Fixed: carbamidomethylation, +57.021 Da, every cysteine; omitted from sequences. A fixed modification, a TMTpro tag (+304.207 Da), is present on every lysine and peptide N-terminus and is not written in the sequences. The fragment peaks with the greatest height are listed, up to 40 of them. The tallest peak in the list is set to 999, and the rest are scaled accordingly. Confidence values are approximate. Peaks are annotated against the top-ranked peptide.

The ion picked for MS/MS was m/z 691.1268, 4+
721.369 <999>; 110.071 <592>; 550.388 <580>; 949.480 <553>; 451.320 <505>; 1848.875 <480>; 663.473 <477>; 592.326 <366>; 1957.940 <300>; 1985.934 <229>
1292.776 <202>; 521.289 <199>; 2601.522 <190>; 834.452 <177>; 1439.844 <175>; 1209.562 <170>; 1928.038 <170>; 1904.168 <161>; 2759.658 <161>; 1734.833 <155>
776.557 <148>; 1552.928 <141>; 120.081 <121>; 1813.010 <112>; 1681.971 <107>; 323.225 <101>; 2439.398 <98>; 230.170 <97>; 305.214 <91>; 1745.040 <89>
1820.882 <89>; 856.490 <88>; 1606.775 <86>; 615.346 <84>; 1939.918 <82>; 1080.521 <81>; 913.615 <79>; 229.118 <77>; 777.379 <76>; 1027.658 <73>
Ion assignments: 721.37 -> b4, 110.07 -> H immonium, 550.39 -> y2, 949.48 -> b6, 451.32 -> y1, 1848.88 -> b13, 663.47 -> y3, 592.33 -> b3, 1957.94 -> a14, 1985.93 -> b14, 1292.78 -> y8, 521.29 -> b2, 834.45 -> b5, 1439.84 -> y9, 1209.56 -> b8, 1928.04 -> y13, 1734.83 -> b12, 776.56 -> y4, 1552.93 -> y10, 120.08 -> F immonium, 1813.01 -> y12, 1681.97 -> y11, 305.21 -> tag ion, 1820.88 -> a13, 1606.78 -> b11, 1080.52 -> b7, 913.62 -> y5, 229.12 -> internal ID, 1027.66 -> y6
Candidate sequences:
#1 SEAEIDMELFHQNHLIVK, 99%
Molecular formula: C111[13C]14H199N27[15N]4O36S
Theoretical neutral mass: 2760.4766 Da
Error: +0.5 ppm
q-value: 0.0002
Neutral mass: 2760.478 Da
Residues the ladder does not order: S1-E2

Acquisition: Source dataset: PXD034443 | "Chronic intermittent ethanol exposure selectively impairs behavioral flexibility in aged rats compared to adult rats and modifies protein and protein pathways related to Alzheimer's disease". Organism of origin: Rattus norvegicus. Digestion enzyme: trypsin. Which instrument? Q Exactive HF.